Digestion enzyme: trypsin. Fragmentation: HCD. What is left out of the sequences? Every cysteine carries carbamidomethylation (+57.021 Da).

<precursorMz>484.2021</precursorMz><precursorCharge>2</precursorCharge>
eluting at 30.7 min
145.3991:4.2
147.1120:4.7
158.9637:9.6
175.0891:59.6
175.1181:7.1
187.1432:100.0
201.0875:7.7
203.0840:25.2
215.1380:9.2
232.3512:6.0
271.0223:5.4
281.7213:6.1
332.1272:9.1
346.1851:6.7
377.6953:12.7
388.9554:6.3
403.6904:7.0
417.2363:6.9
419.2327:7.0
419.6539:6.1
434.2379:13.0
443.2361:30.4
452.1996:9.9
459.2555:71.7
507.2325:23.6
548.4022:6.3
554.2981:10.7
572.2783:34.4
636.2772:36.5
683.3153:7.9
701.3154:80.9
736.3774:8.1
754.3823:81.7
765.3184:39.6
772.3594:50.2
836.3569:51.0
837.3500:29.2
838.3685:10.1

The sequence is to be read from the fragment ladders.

For precursor m/z 484.2021 and charge 2+: neutral mass 966.390 Da.

The y ladder begins at 19.018 (water plus a proton) and is read from the C-terminus:
y1 175.1181: +156.1003 = R
y? 507.2325: +332.1144 = a stretch of undetermined residues
y? 636.2772: +129.0447 = E
y? 765.3184: +129.0412 = E
y? 836.3569: +71.0385 = A
Whole peptide (MH+) minus the last y ion: 131.04 = M

b series, reading in from the N-terminus, initial value a proton (1.007):
b2 203.0840: +202.0767 = a gap consistent with A + M, or D + S, or T + T
b3 332.1272: +129.0432 = E

So far the sequence reads MAEE<gap 332.1144>R, with masses in place of the unread parts.

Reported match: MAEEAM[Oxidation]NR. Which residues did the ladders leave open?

AM[Oxidation]N weighs 332.115, for the gap of 332.1144.
Its calculated mass is 966.390 Da, and the precursor gives 966.390.

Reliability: confident, 99%
Assignments: y6-CH4SO = 701.3154 | a2 = 175.0891 | y7 = 836.3569 | y7-CH4SO = 772.3594 | y6 = 765.3184 | y5 = 636.2772 | y5-CH4SO = 572.2783 | y4-CH4SO = 443.2361 | b2 = 203.0840 | y4 = 507.2325 | p-CH4SO^2+ = 452.1996 | b3 = 332.1272 | y1 = 175.1181